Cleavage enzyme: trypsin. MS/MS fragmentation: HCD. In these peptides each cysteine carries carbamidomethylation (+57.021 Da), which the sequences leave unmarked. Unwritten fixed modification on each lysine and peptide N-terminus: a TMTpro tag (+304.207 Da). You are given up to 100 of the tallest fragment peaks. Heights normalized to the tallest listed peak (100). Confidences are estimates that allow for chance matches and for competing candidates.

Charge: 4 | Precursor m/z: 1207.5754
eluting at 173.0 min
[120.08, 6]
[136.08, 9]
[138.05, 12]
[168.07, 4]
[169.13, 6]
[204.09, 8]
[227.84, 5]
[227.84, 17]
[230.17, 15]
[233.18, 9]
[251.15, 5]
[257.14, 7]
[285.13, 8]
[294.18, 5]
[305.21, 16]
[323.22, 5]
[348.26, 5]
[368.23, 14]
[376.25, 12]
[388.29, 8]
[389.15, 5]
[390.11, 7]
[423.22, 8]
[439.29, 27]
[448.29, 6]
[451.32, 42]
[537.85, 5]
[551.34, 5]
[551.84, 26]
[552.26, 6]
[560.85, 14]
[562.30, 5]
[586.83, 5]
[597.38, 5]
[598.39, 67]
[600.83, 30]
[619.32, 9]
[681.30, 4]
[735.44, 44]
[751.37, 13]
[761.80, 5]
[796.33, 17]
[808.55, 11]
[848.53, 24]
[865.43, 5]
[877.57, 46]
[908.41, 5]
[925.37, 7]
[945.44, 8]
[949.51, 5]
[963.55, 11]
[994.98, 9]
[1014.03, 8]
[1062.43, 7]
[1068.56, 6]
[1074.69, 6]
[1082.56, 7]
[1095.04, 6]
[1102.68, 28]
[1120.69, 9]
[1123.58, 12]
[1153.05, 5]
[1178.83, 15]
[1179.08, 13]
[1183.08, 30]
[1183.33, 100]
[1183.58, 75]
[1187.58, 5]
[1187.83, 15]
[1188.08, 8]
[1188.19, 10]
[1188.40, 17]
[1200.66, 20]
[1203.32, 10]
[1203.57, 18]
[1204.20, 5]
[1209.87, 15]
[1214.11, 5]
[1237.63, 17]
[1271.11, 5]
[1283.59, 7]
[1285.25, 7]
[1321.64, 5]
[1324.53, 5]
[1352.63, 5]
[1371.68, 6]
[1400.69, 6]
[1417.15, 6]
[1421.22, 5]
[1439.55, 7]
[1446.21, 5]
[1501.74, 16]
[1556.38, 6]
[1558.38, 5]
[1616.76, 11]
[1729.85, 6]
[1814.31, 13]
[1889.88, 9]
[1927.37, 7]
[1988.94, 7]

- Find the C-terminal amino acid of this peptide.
  K (lysine).

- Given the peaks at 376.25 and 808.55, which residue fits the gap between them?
  The spacing of 432.30 matches lysine (K) with a TMTpro tag, whose residue mass is 432.30.

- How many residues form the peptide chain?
  Residue count: 32.

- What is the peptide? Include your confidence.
  - AKS(+79.97)PQPPVEEEDEHFDDTVVCLDTYNCDLHFK - very strong

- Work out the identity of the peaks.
  451.32 -> y1; 598.39 -> y2; 735.44 -> y3; 368.23 -> y3 2+; 848.53 -> y4; 963.55 -> y5; 1123.58 -> y6; 562.30 -> y6 2+; 1237.63 -> y7; 619.32 -> y7 2+; 1400.69 -> y8; 1501.74 -> y9; 751.37 -> y9 2+; 1616.76 -> y10; 1729.85 -> y11; 865.43 -> y11 2+; 1889.88 -> y12; 945.44 -> y12 2+; 1988.94 -> y13; 994.98 -> y13 2+; 1095.04 -> y15 2+; 1283.59 -> y18 2+; 1814.31 -> y27 2+; 1209.87 -> y27 3+; 376.25 -> b1; 808.55 -> b2; 1200.66 -> b5; 600.83 -> b5 2+; 877.57 -> b3-H3PO4; 439.29 -> b3-H3PO4 2+; 1102.68 -> b5-H3PO4; 551.84 -> b5-H3PO4 2+; 949.51 -> b12-H3PO4 2+; 1014.03 -> b13-H3PO4 2+; 1082.56 -> b14-H3PO4 2+; 1271.11 -> b17-H3PO4 2+; 1321.64 -> b18-H3PO4 2+; 348.26 -> a1; 1183.08 -> p-H3PO4 4+; 1203.32 -> p-NH3 4+; 251.15 -> LH internal; 257.14 -> HF-CO internal; 285.13 -> HF internal; 294.18 -> PPV internal; 389.15 -> CLD internal; 390.11 -> NCD internal; 423.22 -> PPVE internal; 552.26 -> PPVEE internal; 681.30 -> PPVEEE internal; 120.08 -> F immonium; 136.08 -> Y immonium; 305.21 -> whole tag; 1183.33 -> p-H3PO4 4+ M+1; 1183.58 -> p-H3PO4 4+ M+2; 1203.57 -> p-NH3 4+ M+1